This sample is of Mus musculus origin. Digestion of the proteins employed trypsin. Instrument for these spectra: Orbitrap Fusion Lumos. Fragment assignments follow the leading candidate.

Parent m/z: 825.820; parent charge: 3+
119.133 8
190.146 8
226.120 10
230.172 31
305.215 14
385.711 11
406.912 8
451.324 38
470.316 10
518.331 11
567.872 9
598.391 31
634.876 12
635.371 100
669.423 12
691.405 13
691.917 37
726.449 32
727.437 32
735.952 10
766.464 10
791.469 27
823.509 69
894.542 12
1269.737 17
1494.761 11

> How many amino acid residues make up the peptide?
Residues: 16.

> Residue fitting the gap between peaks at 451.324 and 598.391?
Taking the difference yields 147.067, in agreement with phenylalanine (F), residue mass 147.068.

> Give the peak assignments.
y1 at 451.324 | y2 at 598.391 | y3 at 669.423 | y4 at 726.449 | y5 at 823.509 | y6 at 894.542 | b3^2+ at 470.316 | b7 at 1269.737 | b7^2+ at 635.371 | b8^2+ at 691.917 | b9^2+ at 727.437 | b10^2+ at 791.469 | int(APG) at 226.120 | intact tag at 305.215

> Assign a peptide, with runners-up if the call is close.
(+304.21)-K(+304.21)TTASGDLAQAPGAFK(+304.21)
Certainty: confident, 99%

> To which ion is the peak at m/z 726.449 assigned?
Ion y4 is the peak at m/z 726.449: the last 4 residues (GAFK), charge 1+.

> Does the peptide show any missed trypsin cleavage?
1 skipped, after K1.

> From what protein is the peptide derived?
Microtubule-associated protein (Map2, G3UZJ2), residues 23 to 38.

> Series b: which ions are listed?
b3, b7, b8, b9 and b10.